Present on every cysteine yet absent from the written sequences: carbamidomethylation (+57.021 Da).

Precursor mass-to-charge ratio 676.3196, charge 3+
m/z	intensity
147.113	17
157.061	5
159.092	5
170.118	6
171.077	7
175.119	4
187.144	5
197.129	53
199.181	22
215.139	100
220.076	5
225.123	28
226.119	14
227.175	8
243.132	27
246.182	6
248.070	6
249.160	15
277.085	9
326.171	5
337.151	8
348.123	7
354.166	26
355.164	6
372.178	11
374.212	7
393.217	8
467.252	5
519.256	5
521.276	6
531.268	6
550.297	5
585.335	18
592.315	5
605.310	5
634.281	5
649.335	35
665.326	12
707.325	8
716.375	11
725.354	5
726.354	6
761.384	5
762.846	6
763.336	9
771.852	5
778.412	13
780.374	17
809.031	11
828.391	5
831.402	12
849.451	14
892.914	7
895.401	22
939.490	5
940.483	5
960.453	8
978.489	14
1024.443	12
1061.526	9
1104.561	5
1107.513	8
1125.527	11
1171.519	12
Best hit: EIELENKFEN(deam)MGAQM(ox)VK
Confidence: firm
Other candidates: none in contention
PTMs: deamidation on N10 and oxidation on M15
Elemental formula: C86H139N21O31S2
Calculated monoisotopic mass: 2025.9387 Da
Precursor error: -0.9 ppm
Matched intensity: 56%
Protein match: Chaperonin GroEL 2 (groEL2, Q1D2S1)
Residues whose order the peaks leave open: E1-I2, N6-K7
Labelled peaks: 147.113 (y1), 215.139 (a2), 225.123 (b2-H2O), 243.132 (b2), 246.182 (y2), 354.166 (b3-H2O), 372.178 (b3), 393.217 (y3), 467.252 (b4-H2O), 519.256 (ENKF internal), 521.276 (y4), 585.335 (y6-CH4SO), 592.315 (y5), 649.335 (y6), 707.325 (y12^2), 716.375 (y7-CH4SO), 762.846 (y13-H2O^2), 771.852 (y13^2), 780.374 (y7), 828.391 (y14^2), 831.402 (y8-CH4SO), 892.914 (y15^2), 895.401 (y8), 960.453 (y9-CH4SO), 1024.443 (y9), 1107.513 (y10-CH4SO), 1171.519 (y10)

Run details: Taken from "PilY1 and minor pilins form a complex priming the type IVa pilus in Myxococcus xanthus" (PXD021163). Sample: Myxococcus xanthus DK 1622. Digested with trypsin. Spectrometer: Q Exactive.